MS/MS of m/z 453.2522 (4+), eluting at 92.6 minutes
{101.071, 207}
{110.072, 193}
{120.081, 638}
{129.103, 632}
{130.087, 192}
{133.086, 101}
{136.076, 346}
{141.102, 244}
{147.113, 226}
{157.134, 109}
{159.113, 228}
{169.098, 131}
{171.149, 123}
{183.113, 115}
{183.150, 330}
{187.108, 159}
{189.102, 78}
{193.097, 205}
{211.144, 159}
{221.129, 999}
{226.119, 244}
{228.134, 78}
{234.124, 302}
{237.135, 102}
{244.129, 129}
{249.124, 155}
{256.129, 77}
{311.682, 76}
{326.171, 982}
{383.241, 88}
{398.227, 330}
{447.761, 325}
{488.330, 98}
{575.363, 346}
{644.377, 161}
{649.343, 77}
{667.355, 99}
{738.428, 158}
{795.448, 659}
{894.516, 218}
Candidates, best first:
  TFPLDVGSVVGYSGRKK	90%
Modifications: none; Chemical formula: C82H132N22O24; Monoisotopic mass: 1808.9785 Da; Mass error: +0.7 ppm; Backbone bonds with an ion: 7 of 16; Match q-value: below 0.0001; Observed mass: 1808.980 Da
Fragment annotation:
{101.071, 207} [?]
{110.072, 193} [?]
{120.081, 638} [immonium F]
{129.103, 632} [y1-H2O]
{130.087, 192} [y1-NH3]
{133.086, 101} [?]
{136.076, 346} [immonium Y]
{141.102, 244} [?]
{147.113, 226} [y1]
{157.134, 109} [?]
{159.113, 228} [int(SV-CO)]
{169.098, 131} [int(SV-H2O)]
{171.149, 123} [?]
{183.113, 115} [?]
{183.150, 330} [int(PL-CO)]
{187.108, 159} [int(SV)]
{189.102, 78} [?]
{193.097, 205} [?]
{211.144, 159} [int(PL)]
{221.129, 999} [a2]
{226.119, 244} [int(VGS-H2O)]
{228.134, 78} [?]
{234.124, 302} [?]
{237.135, 102} [?]
{244.129, 129} [int(VGS)]
{249.124, 155} [b2]
{256.129, 77} [?]
{311.682, 76} [?]
{326.171, 982} [int(PLD)]
{383.241, 88} [?]
{398.227, 330} [y7²⁺]
{447.761, 325} [y8²⁺]
{488.330, 98} [y4]
{575.363, 346} [y5]
{644.377, 161} [?]
{649.343, 77} [?]
{667.355, 99} [?]
{738.428, 158} [y6]
{795.448, 659} [y7]
{894.516, 218} [y8]

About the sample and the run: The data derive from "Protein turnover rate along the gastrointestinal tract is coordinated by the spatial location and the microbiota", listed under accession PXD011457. Source species: Mus musculus. Epithelial cells were lysed in boiling SDS buffer, digested with LysC by FASP and fractionated by SAX into pH fractions. Mucus samples were prepared by FASP with guanidinium chloride. Analysis was by nanoLC-MS/MS on a Q Exactive. The sample: fraction: SAX fraction pH 11. The fragmentation method was HCD.